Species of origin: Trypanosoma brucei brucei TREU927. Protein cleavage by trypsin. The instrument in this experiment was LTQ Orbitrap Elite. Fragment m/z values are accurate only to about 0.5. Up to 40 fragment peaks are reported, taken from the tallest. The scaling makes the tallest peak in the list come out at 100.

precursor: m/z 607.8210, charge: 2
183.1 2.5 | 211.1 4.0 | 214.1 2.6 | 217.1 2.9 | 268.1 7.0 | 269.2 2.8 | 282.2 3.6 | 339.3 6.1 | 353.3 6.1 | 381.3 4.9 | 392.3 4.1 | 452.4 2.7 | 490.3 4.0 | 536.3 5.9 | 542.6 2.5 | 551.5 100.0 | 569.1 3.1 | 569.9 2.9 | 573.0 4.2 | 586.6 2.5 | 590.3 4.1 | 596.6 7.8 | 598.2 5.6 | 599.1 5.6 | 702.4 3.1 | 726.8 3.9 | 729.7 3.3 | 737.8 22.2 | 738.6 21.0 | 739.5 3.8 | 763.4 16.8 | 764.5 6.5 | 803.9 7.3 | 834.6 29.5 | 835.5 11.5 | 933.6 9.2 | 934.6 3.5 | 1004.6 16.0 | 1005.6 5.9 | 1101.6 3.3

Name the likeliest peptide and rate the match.
IPAVAC(cam)LWER
Confidence: almost certain, 99%

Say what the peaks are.
mz,ion
490.3,y3
763.4,y5
834.6,y6
933.6,y7
1004.6,y8
1101.6,y9
551.5,y9++
211.1,b2
282.2,b3
381.3,b4
452.4,b5
183.1,a2
353.3,a4
764.5,y5 M+1
835.5,y6 M+1
934.6,y7 M+1
1005.6,y8 M+1

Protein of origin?
[acyl-carrier-protein] S-malonyltransferase (Tb09.211.3020, Q38DK4), residues 28 to 37.

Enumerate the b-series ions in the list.
b2, b3, b4 and b5.

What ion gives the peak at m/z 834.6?
m/z 834.6 is y6: the last 6 residues (ACLWER), charge 1+.

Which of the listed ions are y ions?
y3, y5, y6, y7, y8 and y9.